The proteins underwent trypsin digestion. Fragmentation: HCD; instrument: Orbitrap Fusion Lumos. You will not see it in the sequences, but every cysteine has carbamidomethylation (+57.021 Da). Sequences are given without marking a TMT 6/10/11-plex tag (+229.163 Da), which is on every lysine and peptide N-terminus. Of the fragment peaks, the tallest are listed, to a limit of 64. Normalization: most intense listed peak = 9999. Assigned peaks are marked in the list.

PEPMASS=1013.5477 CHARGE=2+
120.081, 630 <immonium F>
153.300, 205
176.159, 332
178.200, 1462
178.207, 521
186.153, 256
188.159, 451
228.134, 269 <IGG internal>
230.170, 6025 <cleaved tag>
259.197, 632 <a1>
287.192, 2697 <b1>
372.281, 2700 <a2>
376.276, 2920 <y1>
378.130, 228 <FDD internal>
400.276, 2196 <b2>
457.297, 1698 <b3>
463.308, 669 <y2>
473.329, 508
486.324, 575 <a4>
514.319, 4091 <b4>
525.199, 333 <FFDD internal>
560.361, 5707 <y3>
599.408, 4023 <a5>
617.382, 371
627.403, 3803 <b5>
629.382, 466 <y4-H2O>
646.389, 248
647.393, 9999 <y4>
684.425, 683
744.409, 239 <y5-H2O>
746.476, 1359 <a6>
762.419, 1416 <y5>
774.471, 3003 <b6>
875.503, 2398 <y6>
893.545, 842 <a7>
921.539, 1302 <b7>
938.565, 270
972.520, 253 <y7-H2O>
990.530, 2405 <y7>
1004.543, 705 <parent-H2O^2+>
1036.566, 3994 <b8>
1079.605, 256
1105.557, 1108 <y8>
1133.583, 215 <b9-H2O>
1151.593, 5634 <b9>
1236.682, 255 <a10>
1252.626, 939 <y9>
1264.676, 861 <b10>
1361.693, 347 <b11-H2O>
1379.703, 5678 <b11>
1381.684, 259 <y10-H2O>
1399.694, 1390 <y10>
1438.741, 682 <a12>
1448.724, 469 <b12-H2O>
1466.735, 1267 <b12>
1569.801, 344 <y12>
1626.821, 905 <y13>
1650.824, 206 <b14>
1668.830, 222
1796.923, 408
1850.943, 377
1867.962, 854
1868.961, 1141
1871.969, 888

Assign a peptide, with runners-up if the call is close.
{"GIGGIFFDDLDSPSK": 0.99}

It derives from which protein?
Oxygen-dependent coproporphyrinogen-III oxidase, mitochondrial (Cpox, P36552), residues 322 to 336.

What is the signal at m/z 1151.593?
At m/z 1151.593: b9, corresponding to the first 9 residues (GIGGIFFDD), charge 1+.